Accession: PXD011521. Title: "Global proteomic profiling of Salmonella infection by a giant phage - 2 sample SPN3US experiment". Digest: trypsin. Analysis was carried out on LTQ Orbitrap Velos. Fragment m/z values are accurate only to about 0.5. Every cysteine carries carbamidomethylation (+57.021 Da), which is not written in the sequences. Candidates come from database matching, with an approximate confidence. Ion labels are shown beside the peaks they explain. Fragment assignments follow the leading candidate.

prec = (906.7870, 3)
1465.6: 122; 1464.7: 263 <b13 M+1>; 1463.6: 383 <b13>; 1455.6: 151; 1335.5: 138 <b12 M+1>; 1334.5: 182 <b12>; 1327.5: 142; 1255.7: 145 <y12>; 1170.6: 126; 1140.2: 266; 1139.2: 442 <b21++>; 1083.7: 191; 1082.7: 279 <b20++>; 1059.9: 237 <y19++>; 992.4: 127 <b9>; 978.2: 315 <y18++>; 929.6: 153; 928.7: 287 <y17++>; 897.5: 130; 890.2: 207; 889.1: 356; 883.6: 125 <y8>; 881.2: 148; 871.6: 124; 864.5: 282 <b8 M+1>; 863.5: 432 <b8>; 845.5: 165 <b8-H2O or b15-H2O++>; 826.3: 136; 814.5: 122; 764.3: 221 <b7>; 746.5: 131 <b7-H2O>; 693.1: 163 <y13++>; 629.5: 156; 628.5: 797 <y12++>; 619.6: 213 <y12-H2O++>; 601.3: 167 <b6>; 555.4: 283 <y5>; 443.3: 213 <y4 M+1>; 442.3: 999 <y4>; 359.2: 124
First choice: SEISALYVEDNIEPM[Oxidation]AGTNIIPGLR
Match confidence: 90%
PTMs: oxidation on M15; Theoretical neutral mass: 2717.3582 Da; Mass error: -7.0 ppm; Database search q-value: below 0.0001; Observed mass: 2717.339 Da; Residues whose order the peaks leave open: S1-L6, D10-I12, P14-G17, T18-I20, P22-R25